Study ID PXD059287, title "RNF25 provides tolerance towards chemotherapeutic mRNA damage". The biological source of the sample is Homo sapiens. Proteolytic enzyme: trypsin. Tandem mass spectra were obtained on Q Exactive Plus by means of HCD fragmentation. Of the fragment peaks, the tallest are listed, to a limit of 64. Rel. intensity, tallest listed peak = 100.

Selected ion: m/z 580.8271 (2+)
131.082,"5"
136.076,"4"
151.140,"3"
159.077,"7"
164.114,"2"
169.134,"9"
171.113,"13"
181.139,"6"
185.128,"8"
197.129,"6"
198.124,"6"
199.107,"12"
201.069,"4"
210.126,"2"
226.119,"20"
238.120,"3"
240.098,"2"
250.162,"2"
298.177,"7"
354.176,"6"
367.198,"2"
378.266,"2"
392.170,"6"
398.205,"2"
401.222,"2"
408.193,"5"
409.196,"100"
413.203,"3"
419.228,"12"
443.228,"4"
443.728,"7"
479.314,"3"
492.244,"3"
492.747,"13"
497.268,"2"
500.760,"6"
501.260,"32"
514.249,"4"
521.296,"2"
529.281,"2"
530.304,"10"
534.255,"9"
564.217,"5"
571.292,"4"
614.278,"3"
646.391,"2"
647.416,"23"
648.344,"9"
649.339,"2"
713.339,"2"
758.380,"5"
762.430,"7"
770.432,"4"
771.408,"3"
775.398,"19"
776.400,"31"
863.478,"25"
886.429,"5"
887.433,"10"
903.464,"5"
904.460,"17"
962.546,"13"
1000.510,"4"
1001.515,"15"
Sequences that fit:
1. TPVTDPATGAVK[Label:2H(4)] [firm, 99%]
Theoretical neutral mass: 1159.6387 Da; Mass error: +0.8 ppm; Explained intensity: 18%; Source protein: Very long-chain specific acyl-CoA dehydrogenase, mitochondrial (ACADVL, P49748); Residues: 265-276; Species: Homo sapiens; Measured neutral mass: 1159.640 Da; Order taken from the database: P6-A7, G9-V11
Ion assignments: 151.140 is y(1) | 171.113 is a(2) | 199.107 is b(2) | 298.177 is b(3) | 378.266 is y(4) | 479.314 is y(5) | 514.249 is b(5) | 521.296 is y(11)-H2O++ | 530.304 is y(11)++ | 762.430 is y(8) | 863.478 is y(9) | 962.546 is y(10)